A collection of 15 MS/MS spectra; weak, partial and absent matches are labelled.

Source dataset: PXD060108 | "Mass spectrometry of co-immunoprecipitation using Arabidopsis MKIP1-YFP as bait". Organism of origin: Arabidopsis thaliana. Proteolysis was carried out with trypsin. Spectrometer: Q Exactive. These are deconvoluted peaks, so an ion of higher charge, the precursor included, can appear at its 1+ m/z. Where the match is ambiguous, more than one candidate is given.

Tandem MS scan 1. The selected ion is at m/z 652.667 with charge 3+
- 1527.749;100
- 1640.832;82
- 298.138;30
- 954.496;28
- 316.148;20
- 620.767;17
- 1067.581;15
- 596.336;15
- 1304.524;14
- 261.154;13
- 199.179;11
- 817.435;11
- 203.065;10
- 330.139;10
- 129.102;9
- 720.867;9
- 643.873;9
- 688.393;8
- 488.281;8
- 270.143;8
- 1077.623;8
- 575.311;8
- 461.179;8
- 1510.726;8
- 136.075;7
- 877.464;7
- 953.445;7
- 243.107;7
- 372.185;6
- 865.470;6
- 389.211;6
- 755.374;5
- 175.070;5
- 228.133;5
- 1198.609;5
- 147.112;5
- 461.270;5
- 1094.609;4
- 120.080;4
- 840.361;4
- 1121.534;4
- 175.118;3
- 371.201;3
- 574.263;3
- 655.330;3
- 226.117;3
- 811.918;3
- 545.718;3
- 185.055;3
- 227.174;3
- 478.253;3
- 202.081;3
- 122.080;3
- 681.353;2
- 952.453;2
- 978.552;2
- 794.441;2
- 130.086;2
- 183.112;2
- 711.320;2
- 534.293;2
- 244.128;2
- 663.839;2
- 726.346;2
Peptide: DSIISNQMIHELSVQNK
Reliability: 0.99
Could also be: none
Formula: C82H138N24O29S
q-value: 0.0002
What each peak is: 147.112 y1 +K, 261.154 y2 +N, 389.211 y3 +Q, 488.281 y4 +V, 575.311 y5 +S, 688.393 y6 +L, 817.435 y7 +E, 954.496 y8 +H, 1067.581 y9 +I, 534.293 y9 2+, 1198.609 y10 +M, 663.839 y11 2+ +Q, 720.867 y12 2+ +N, 1527.749 y13 +S, 1640.832 y14 +I, 877.464 y15 2+ +I, 203.065 b2 +DS, 316.148 b3 +I, 129.102 y1-H2O, 130.086 y1-NH3, 244.128 y2-NH3, 371.201 y3-H2O, 372.185 y3-NH3, 655.330 y11-NH3 2+, 1510.726 y13-NH3, 755.374 y13-H2O 2+, 811.918 y14-H2O 2+, 185.055 b2-H2O, 298.138 b3-H2O, 1121.534 b10-H2O, 726.346 b13-NH3 2+, 175.070 a2, 199.179 II-CO internal, 202.081 SN internal, 227.174 II internal, 228.133 VQ internal, 243.107 NQ internal, 330.139 SNQ internal, 461.179 SNQM internal

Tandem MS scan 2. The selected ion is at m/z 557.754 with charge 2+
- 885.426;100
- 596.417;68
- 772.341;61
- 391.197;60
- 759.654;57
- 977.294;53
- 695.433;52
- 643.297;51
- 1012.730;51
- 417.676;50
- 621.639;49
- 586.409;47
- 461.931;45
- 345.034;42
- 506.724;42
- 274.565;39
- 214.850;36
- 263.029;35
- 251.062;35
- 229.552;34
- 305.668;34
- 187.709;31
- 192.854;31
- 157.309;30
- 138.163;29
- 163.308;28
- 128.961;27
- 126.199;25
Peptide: NDLETEHEK
Reliability: 0.90
Could also be: none
Formula: C45H71N13O20
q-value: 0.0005
What each peak is: 643.297 y5, 772.341 y6 +E, 885.426 y7 +L

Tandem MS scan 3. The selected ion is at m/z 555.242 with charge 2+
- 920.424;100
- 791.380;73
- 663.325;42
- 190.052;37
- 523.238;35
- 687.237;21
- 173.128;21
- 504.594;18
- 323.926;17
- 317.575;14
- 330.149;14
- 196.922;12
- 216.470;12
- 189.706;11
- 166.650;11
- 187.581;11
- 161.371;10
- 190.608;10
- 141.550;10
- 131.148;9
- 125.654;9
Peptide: [+42.0106]-M[+15.9949]EGAADQTTK
Reliability: 0.90
Could also be: none
Formula: C43H72N12O20S
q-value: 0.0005
What each peak is: 663.325 y6, 791.380 y8 +GA, 920.424 y9 +E, 190.052 b1 +[+42.0106]-M[+15.9949]

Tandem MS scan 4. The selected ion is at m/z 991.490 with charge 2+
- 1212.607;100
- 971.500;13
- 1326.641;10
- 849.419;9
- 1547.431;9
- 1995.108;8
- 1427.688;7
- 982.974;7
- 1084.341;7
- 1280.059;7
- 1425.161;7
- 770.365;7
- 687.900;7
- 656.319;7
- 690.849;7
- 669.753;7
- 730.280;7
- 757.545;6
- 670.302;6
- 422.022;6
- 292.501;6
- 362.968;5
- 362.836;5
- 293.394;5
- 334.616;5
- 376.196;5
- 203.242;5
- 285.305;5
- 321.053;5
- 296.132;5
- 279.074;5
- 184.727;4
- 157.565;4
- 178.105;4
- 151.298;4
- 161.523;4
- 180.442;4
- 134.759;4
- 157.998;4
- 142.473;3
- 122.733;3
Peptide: LGDPTATNPGSPESPVEVSK
Reliability: 0.60
Could also be: none
What each peak is: 971.500 y9, 1212.607 y12 +PGS, 1326.641 y13 +N, 1427.688 y14 +T, 656.319 b7, 770.365 b8 +N, 849.419 b9-H2O, 982.974 precursor-NH3 2+

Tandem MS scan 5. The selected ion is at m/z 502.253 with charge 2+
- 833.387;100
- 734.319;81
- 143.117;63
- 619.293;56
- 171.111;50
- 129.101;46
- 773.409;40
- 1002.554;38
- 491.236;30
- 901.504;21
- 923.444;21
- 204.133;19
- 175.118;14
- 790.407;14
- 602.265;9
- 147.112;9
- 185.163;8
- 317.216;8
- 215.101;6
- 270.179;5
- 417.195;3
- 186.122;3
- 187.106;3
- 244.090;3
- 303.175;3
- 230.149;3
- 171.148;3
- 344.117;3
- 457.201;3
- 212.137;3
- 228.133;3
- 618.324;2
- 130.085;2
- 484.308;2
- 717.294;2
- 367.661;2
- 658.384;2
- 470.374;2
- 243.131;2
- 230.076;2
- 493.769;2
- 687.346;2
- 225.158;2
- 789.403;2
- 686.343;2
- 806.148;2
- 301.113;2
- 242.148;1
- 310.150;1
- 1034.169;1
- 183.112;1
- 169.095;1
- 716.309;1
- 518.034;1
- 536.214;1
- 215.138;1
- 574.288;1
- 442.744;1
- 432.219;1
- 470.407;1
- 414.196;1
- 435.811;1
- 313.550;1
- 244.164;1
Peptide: AVVDQGMQR
Reliability: 0.99
Could also be: none
Formula: C40H70N14O14S
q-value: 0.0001
What each peak is: 175.118 y1 +R, 303.175 y2 +Q, 491.236 y4 +GM, 619.293 y5 +Q, 310.150 y5 2+, 734.319 y6 +D, 367.661 y6 2+, 833.387 y7 +V, 417.195 y7 2+, 171.111 b2 +AV, 270.179 b3 +V, 602.265 y5-NH3, 716.309 y6-H2O, 717.294 y6-NH3, 143.117 a2, 187.106 VD-CO internal, 215.101 VD internal, 244.090 DQ internal, 301.113 DQG internal

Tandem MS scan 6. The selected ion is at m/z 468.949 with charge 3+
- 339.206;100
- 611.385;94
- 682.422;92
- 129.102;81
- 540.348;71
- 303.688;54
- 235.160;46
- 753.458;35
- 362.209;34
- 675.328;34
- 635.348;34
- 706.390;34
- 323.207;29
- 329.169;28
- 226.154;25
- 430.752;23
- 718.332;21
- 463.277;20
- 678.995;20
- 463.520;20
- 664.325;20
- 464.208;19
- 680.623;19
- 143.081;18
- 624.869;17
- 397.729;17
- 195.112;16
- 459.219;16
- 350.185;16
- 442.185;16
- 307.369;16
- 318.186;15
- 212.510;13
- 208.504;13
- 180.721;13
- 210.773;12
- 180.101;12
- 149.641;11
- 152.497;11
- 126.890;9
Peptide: QQKPVAAAAAPPKK
Reliability: 0.90
Could also be: none
Formula: C63H109N19O17
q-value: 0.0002
What each peak is: 235.160 y4 2+, 540.348 y5 +A, 611.385 y6 +A, 682.422 y7 +A, 753.458 y8 +A, 362.209 b7 2+, 397.729 b8 2+ +A, 129.102 y1-H2O, 635.348 b6-NH3, 706.390 b7-NH3, 323.207 PPK internal

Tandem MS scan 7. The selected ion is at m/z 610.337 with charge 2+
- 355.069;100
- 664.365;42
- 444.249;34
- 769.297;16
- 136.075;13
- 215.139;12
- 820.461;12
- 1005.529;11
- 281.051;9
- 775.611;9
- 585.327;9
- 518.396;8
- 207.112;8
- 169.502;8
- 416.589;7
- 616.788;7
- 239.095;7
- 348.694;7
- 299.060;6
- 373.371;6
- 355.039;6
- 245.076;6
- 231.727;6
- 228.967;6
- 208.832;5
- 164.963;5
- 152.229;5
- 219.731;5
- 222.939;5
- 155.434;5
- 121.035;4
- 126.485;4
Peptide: LTANGVGSPIYK
Reliability: 0.90
Could also be: none
Formula: C55H90N14O17
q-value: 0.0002
What each peak is: 664.365 y6, 820.461 y8 +GV, 1005.529 y10 +AN, 215.139 b2 +LT, 136.075 Imm-Y

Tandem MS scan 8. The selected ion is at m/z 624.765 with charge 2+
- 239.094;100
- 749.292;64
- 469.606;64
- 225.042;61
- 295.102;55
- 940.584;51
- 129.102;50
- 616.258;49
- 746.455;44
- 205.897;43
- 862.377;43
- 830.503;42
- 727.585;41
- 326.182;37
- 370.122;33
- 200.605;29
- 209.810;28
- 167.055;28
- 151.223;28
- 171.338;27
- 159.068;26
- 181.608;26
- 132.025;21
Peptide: QEEINEDDEK
Reliability: 0.60
Could also be: none
What each peak is: 749.292 y6, 862.377 y7 +I, 129.102 y1-H2O, 370.122 b3-NH3, 616.258 precursor-NH3 2+

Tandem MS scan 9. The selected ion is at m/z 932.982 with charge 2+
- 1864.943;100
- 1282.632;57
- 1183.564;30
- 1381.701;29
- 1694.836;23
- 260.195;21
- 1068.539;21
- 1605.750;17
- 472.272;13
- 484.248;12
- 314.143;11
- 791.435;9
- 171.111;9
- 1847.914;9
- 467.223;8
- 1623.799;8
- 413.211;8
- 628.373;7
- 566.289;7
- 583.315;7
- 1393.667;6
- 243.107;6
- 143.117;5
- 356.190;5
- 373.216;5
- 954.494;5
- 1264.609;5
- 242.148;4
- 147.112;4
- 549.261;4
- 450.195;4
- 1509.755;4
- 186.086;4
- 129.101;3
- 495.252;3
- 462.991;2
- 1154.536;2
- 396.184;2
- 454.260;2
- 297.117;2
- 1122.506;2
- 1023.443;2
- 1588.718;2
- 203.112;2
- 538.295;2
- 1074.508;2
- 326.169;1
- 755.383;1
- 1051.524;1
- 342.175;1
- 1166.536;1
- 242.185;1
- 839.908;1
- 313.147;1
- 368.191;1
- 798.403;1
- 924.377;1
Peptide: AVANQVVDNYYRPDLK
Reliability: 0.99
Could also be: none
Formula: C83H129N23O26
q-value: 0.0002
What each peak is: 147.112 y1 +K, 260.195 y2 +L, 472.272 y4 +PD, 628.373 y5 +R, 791.435 y6 +Y, 954.494 y7 +Y, 1068.539 y8 +N, 1183.564 y9 +D, 1282.632 y10 +V, 1381.701 y11 +V, 1509.755 y12 +Q, 755.383 y12 2+, 1623.799 y13 +N, 1694.836 y14 +A, 171.111 b2 +AV, 242.148 b3 +A, 356.190 b4 +N, 484.248 b5 +Q, 583.315 b6 +V, 1074.508 b10, 1393.667 b12 +YR, 1605.750 b14 +PD, 129.101 y1-H2O, 242.185 y2-H2O, 454.260 y4-H2O, 1166.536 y9-NH3, 467.223 b5-NH3, 566.289 b6-NH3, 1588.718 b14-NH3, 143.117 a2, 1864.943 precursor, 186.086 AN internal, 243.107 NQ internal, 314.143 ANQ internal, 326.169 PDL internal, 342.175 NQV internal, 413.211 VANQ internal

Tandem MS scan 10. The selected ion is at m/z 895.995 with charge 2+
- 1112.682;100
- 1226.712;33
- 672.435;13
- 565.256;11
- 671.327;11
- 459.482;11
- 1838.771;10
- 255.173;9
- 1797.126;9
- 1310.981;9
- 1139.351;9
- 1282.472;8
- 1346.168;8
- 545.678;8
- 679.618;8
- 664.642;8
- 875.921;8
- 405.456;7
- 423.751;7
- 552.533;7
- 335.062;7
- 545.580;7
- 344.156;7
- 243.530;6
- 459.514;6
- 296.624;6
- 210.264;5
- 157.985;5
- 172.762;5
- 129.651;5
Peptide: YSSNLNPLMVGLTLIR
Reliability: 0.60
Could also be: none
What each peak is: 672.435 y6, 1112.682 y10, 1226.712 y11 +N, 565.256 b5

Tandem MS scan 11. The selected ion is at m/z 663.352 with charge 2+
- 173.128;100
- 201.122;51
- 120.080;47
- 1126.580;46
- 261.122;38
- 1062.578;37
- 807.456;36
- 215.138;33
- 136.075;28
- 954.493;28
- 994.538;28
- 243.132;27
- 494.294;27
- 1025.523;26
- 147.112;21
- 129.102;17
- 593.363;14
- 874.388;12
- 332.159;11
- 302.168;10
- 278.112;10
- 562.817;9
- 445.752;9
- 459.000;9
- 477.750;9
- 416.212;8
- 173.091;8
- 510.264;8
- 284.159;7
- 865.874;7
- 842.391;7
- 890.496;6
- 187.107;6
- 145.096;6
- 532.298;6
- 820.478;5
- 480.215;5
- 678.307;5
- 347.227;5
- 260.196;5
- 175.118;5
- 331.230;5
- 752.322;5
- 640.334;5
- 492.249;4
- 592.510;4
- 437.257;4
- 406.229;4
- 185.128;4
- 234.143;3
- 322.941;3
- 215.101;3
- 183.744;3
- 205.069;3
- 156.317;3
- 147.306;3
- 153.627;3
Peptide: [+42.0106]-AFASSSSSIVLSK
Reliability: 0.99
Could also be: none
Formula: C58H96N14O21
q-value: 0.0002
What each peak is: 147.112 y1 +K, 234.143 y2 +S, 347.227 y3 +L, 820.478 y8, 994.538 y10 +SS, 261.122 b2 +[+42.0106]-AF, 332.159 b3 +A, 129.102 y1-H2O, 120.080 Imm-F

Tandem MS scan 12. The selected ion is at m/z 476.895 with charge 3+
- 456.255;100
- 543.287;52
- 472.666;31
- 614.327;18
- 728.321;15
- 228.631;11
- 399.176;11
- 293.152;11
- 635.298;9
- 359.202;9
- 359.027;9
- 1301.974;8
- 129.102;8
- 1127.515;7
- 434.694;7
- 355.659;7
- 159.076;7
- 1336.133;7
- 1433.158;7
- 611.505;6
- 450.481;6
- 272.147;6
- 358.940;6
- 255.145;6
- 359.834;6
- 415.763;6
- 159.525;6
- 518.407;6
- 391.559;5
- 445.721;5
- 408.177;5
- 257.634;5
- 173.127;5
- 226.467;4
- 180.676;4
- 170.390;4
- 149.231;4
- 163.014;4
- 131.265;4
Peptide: GGKDSPADSASPSPR
Reliability: 0.90
Could also be: none
Formula: C57H93N19O24
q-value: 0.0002
What each peak is: 359.202 y3 +SPR, 456.255 y4 +P, 228.631 y4 2+, 543.287 y5 +S, 272.147 y5 2+, 614.327 y6 +A, 728.321 b8, 408.177 b9 2+ +S, 255.145 y2-NH3, 355.659 b8-H2O 2+, 399.176 b9-H2O 2+, 434.694 b10-H2O 2+, 159.076 SA internal

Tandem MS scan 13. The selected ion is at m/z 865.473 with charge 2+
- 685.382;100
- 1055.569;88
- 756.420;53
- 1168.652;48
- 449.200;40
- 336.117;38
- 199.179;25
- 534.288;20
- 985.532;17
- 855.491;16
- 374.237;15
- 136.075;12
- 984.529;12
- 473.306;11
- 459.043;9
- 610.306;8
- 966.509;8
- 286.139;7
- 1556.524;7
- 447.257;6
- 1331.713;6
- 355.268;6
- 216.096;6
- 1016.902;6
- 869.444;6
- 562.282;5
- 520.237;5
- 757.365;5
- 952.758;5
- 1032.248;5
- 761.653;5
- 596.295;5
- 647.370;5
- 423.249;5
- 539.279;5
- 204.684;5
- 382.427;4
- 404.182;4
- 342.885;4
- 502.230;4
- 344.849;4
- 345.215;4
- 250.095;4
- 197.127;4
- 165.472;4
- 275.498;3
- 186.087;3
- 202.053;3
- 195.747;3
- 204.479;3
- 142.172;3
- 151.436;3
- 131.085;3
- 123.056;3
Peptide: LIDGYLAEVAPDVNLK
Reliability: 0.99
Could also be: none
Formula: C79H128N18O25
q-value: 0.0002
What each peak is: 374.237 y3 +NLK, 473.306 y4 +V, 685.382 y6 +PD, 756.420 y7 +A, 855.491 y8 +V, 984.529 y9 +E, 1055.569 y10 +A, 1168.652 y11 +L, 1331.713 y12 +Y, 562.282 b5, 966.509 y9-H2O, 199.179 a2, 534.288 a5, 286.139 IDG internal, 336.117 DGY internal, 449.200 IDGY internal, 539.279 PDVNL internal, 136.075 Imm-Y

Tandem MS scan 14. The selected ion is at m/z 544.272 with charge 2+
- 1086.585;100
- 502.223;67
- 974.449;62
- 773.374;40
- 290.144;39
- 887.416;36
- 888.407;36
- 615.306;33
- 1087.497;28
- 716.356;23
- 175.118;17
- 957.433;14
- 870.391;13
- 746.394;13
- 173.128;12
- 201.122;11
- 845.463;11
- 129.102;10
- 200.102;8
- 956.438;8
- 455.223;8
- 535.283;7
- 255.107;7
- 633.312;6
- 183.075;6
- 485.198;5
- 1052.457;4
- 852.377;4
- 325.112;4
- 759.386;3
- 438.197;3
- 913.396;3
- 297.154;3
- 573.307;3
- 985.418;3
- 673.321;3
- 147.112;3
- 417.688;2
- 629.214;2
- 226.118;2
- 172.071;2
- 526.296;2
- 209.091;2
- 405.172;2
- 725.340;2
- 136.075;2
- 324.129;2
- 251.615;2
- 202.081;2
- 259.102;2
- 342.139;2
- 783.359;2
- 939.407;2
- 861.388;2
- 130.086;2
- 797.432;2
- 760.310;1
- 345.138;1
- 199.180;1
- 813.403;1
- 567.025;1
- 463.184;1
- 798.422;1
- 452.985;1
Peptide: ISNGTLPDDR
Reliability: 0.99
Could also be: none
Formula: C44H74N14O18
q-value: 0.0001
What each peak is: 175.118 y1 +R, 290.144 y2 +D, 405.172 y3 +D, 502.223 y4 +P, 615.306 y5 +L, 716.356 y6 +T, 773.374 y7 +G, 887.416 y8 +N, 974.449 y9 +S, 201.122 b2 +IS, 485.198 y4-NH3, 870.391 y8-NH3, 956.438 y9-H2O, 297.154 b3-H2O, 455.223 b5-H2O, 173.128 a2, 172.071 NG internal, 202.081 SN internal, 259.102 SNG internal

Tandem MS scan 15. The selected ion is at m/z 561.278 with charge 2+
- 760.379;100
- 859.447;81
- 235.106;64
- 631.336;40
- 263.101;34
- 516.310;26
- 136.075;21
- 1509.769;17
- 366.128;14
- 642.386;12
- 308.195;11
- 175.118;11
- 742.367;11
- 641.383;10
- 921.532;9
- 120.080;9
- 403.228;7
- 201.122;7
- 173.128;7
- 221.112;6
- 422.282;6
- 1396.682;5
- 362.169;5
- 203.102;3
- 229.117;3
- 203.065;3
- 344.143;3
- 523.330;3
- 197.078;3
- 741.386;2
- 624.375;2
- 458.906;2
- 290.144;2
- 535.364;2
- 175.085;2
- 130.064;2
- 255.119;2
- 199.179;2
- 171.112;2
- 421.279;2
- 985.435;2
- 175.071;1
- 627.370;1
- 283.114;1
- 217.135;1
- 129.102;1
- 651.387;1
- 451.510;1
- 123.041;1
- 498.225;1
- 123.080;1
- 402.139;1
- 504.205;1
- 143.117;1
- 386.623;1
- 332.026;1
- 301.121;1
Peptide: DFVEDLLDR
Reliability: 0.99
Could also be: none
Formula: C49H76N12O18
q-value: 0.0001
What each peak is: 175.118 y1 +R, 290.144 y2 +D, 403.228 y3 +L, 516.310 y4 +L, 631.336 y5 +D, 760.379 y6 +E, 859.447 y7 +V, 263.101 b2 +DF, 362.169 b3 +V, 742.367 y6-H2O, 235.106 a2, 201.122 VE-CO internal, 229.117 VE internal, 344.143 VED internal, 120.080 Imm-F